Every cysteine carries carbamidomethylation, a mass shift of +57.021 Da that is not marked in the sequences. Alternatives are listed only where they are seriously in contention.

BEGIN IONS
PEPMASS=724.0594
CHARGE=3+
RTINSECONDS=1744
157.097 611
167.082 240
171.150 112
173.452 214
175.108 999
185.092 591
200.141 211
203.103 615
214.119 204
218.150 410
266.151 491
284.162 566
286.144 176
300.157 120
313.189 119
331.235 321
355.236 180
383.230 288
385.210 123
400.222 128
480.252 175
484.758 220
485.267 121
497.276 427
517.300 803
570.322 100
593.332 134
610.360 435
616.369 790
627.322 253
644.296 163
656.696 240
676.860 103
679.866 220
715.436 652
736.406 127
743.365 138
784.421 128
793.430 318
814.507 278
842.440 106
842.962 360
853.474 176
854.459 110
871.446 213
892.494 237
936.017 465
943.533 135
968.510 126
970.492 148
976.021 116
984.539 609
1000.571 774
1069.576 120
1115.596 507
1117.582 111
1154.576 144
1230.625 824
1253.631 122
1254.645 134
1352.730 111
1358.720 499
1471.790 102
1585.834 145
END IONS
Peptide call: TTPSVVNIKDN(+0.98)GEVVVGEIAK (confident, 99%)
Calculated monoisotopic mass: 2169.1529 Da; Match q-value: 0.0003; Protein match: Chaperone protein DnaK (dnaK, Q8RH05); Protein positions: 35-55
Ions assigned:
y2	218.150
y3	331.235
y5	517.300
y6	616.369
y7	715.436
y8	814.507
y10	1000.571
y11	1115.596
y12	1230.625
y13	1358.720
y13++	679.866
y14++	736.406
y15	1585.834
y15++	793.430
y16++	842.962
y17++	892.494
y18++	936.017
y19++	984.539
y19+++	656.696
b2	203.103
b3	300.157
y2-H2O	200.141
y15-H2O++	784.421
y19-NH3++	976.021
b2-H2O	185.092
b19-NH3++	968.510
a2	175.108
int. VG	157.097
int. VN	214.119
int. PSV-H2O	266.151
int. PSV	284.162
int. VVN	313.189
int. VVVG	355.236
int. PSVV	383.230
int. TPSV	385.210
int. SVVN	400.222
int. PSVVN	497.276
int. PSVVNI	610.360

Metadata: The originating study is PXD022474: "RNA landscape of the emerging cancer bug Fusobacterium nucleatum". Origin (species): Fusobacterium nucleatum subsp. nucleatum ATCC 23726. Digestion protease: trypsin. Spectra were acquired by HCD fragmentation; the instrument was Orbitrap Fusion.